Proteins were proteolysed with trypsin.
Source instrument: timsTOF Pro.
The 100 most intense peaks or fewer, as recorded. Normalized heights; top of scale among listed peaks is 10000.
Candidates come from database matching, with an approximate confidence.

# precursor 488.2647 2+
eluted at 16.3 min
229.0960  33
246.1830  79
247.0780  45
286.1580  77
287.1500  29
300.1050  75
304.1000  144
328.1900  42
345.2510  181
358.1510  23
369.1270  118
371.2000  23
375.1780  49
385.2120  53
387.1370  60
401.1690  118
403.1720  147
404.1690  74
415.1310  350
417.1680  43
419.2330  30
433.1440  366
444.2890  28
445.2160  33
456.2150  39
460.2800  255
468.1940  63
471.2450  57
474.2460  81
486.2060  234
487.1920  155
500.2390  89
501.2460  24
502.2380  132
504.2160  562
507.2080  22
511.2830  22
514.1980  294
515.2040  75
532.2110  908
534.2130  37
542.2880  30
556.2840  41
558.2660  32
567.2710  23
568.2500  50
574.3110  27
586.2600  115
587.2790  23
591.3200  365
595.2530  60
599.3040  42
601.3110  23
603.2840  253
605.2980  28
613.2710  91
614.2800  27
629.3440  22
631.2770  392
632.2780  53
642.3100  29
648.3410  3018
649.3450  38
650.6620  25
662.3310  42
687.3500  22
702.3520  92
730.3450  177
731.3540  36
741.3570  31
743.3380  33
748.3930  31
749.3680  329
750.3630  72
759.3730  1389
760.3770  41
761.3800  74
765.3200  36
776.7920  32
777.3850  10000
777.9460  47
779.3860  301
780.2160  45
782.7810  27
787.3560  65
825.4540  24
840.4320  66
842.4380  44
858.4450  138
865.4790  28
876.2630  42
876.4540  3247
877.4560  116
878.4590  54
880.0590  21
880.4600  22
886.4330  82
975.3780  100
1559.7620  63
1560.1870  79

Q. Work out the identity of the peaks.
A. 246.18 = y2 +VK; 345.25 = y3 +V; 460.28 = y4 +D; 591.32 = y5 +M; 648.34 = y6 +G; 777.39 = y7 +E; 876.45 = y8 +V; 328.19 = b3 +VVE; 385.21 = b4 +G; 631.28 = b6 +MD; 730.35 = b7 +V; 759.37 = y7-H2O; 858.45 = y8-H2O; 613.27 = b6-H2O; 603.28 = a6; 702.35 = a7; 247.08 = MD internal; 304.10 = GMD internal; 433.14 = EGMD internal; 445.22 = MDVV internal; 614.28 = b6-H2O 13C; 632.28 = b6 13C; 649.35 = y6 13C; 731.35 = b7 13C; 760.38 = y7-H2O 13C; 877.46 = y8 13C; 878.46 = y8 13C2

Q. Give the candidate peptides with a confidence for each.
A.
- VVEGMDVVK	secure